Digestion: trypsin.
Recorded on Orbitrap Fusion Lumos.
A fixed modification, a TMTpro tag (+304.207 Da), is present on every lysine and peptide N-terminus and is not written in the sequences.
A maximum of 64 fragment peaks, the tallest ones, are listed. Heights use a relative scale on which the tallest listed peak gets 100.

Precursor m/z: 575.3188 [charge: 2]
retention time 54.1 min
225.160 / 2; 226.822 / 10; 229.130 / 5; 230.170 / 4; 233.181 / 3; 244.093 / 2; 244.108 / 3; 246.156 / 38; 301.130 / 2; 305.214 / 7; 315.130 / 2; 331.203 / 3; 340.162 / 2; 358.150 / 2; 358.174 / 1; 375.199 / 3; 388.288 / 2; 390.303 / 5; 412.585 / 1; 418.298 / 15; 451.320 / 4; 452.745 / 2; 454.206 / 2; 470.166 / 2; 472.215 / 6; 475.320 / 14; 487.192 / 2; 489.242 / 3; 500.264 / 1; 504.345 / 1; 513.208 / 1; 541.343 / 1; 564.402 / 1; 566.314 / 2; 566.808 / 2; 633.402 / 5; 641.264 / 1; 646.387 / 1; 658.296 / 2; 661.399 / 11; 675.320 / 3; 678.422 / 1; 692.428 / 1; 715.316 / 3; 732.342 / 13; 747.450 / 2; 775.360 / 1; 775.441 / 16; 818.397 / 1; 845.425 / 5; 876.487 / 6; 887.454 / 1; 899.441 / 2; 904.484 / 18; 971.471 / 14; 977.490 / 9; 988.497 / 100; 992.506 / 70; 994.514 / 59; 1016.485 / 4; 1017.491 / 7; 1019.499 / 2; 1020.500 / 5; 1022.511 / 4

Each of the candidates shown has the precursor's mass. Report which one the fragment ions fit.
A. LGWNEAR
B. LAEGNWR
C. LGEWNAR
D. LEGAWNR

A, sequence LGWNEAR. Matching the b and y ions to the spectrum gives 10 for A, 2 for B, 6 for C and 2 for D.

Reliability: 99%
What each peak is: y2-NH3 = 229.130 | y2 = 246.156 | cleaved tag = 305.214 | NEA internal = 315.130 | GWN internal = 358.150 | y3-NH3 = 358.174 | y3 = 375.199 | a1 = 390.303 | b1 = 418.298 | y4-NH3 = 472.215 | b2 = 475.320 | GWNE internal = 487.192 | y4 = 489.242 | parent-H2O²⁺ = 566.314 | parent-NH3²⁺ = 566.808 | a3 = 633.402 | y5-NH3 = 658.296 | b3 = 661.399 | y5 = 675.320 | y6-NH3 = 715.316 | y6 = 732.342 | a4 = 747.450 | b4 = 775.441 | a5 = 876.487 | b5-NH3 = 887.454 | b5 = 904.484